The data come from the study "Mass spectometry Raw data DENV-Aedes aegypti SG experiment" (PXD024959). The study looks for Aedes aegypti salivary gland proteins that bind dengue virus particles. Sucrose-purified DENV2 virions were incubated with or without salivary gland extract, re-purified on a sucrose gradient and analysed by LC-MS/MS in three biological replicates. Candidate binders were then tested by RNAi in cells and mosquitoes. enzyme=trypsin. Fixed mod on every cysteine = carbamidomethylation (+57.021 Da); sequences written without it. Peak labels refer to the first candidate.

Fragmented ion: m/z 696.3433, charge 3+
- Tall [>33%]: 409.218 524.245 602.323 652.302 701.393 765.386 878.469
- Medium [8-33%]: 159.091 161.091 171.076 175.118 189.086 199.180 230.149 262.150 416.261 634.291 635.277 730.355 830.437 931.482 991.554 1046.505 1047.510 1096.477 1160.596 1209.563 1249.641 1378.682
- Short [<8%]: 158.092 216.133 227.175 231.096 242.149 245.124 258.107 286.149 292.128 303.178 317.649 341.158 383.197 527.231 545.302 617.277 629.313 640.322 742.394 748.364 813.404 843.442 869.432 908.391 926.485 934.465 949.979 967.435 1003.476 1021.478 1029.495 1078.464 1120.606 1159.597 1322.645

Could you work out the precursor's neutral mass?
Neutral mass = 3 × (m/z − 1.00728) = 2086.008 Da.

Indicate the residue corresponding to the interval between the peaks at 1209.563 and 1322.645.
The two peaks differ by 113.082; this matches leucine or isoleucine (L/I), residue mass 113.084.

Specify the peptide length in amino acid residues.
It contains 18 residues.

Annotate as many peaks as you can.
765.386,y6
652.302,y5
878.469,y7
409.218,y3
524.245,y4
1096.477,b10
161.091,a2
175.118,y1
1209.563,b11
189.086,b2
635.277,y5-NH3
1378.682,y11
991.554,y8
199.180,int LL-CO
634.291,y5-H2O
262.150,y2
171.076,b2-H2O
230.149,int TK
1249.641,y10
1322.645,b12
242.149,int LQ
967.435,b9
1120.606,y9
748.364,y6-NH3
158.092,y1-NH3
383.197,y6^2
245.124,y2-NH3
227.175,int LL
949.979,y16^2
1078.464,b10-H2O
258.107,b3-H2O
317.649,y5-H2O^2
292.128,int SGF
869.432,y14-NH3^2

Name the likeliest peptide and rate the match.
TSSGFTKEEELLLQDFSR [0.90]

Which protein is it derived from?
Translocon-associated protein subunit gamma (5569181, Q1HRN7, Aedes aegypti), residues 5 to 22.

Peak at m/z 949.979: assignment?
m/z 949.979 is identified as y16^2, representing the last 16 residues (SGFTKEEELLLQDFSR), charge 2+.